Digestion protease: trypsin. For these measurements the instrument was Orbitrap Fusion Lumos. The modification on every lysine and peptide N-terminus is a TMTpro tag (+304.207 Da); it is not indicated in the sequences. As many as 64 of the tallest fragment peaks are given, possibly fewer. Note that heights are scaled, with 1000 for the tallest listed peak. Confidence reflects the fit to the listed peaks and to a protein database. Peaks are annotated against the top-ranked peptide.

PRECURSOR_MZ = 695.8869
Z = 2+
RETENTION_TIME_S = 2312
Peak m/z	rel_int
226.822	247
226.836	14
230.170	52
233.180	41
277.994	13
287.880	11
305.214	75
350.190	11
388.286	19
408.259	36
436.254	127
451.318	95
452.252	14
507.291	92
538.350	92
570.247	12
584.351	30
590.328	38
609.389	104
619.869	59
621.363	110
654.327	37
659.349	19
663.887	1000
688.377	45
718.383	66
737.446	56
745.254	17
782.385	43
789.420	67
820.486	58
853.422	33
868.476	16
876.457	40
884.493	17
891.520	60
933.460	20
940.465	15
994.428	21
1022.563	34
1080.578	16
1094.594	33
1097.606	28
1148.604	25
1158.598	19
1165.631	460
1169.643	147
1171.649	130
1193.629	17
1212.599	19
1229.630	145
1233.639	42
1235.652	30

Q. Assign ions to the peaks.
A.
mz,ion
451.32,y1
538.35,y2
609.39,y3
737.45,y4
884.49,y5
436.25,b1
507.29,b2
654.33,b3
782.39,b4
853.42,b5
940.47,b6
820.49,y5-CH4SO
891.52,y6-CH4SO
590.33,b3-CH4SO
718.38,b4-CH4SO
789.42,b5-CH4SO
876.46,b6-CH4SO
408.26,a1
663.89,p-CH4SO++
305.21,whole tag

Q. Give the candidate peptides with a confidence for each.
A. MAM[+15.9949]QASK
Reliability: near certain

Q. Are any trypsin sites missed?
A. None.